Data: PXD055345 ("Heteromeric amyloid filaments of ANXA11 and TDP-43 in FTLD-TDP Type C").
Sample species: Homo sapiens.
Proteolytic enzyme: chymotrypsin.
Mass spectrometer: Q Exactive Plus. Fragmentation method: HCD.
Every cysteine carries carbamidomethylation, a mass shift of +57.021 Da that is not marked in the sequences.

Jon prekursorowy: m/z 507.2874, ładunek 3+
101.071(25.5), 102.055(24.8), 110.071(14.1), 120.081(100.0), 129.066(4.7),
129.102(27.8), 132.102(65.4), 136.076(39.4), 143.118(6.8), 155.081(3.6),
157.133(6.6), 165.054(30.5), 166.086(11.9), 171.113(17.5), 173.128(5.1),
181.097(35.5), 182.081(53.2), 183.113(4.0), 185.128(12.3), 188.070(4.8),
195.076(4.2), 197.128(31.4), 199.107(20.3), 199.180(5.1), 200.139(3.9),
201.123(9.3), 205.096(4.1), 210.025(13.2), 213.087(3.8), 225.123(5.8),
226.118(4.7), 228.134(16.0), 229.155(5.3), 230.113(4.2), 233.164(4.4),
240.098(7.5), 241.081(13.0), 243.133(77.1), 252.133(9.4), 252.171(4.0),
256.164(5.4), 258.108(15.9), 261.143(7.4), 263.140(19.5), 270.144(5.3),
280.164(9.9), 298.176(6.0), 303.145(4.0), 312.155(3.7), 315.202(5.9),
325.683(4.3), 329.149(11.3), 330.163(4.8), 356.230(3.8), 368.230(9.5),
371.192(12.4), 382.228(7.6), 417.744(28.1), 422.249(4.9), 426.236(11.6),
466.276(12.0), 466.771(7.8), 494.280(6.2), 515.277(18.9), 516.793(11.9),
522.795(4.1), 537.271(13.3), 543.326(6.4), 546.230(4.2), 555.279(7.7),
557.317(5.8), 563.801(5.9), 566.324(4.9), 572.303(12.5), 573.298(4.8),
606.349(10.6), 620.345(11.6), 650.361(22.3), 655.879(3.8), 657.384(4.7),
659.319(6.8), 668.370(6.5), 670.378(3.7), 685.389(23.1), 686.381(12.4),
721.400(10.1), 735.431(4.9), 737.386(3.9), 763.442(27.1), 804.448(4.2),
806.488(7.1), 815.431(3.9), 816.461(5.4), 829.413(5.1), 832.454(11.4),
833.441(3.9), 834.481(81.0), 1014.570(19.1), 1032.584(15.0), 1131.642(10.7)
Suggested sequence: KGHVDILAPTVQEL
How sure: 99%
PTMs: none; Calculated mass: 1518.8406 Da; Precursor mass error: -0.1 ppm; Cleavages seen: 10 of 13; Taxon: Homo sapiens; Neutral mass: 1518.840 Da
Explained peaks:
101.071 → Q immonium
102.055 → E immonium
110.071 → H immonium
132.102 → y1
243.133 → y2-18
252.133 → int APT-18
261.143 → y2
270.144 → int APT
280.164 → int PTV-18
298.176 → int PTV
325.683 → b6^2
371.192 → y3-18
382.228 → b7^2
417.744 → b8^2
422.249 → b4
426.236 → int PTVQ
466.276 → b9^2
516.793 → b10^2
537.271 → b5
555.279 → int PTVQE
557.317 → b11-18^2
566.324 → b11^2
650.361 → b6
668.370 → y6-18
686.381 → y6
763.442 → b7
806.488 → a8
816.461 → b8-18
834.481 → b8
1014.570 → b10-18
1032.584 → b10
1131.642 → b11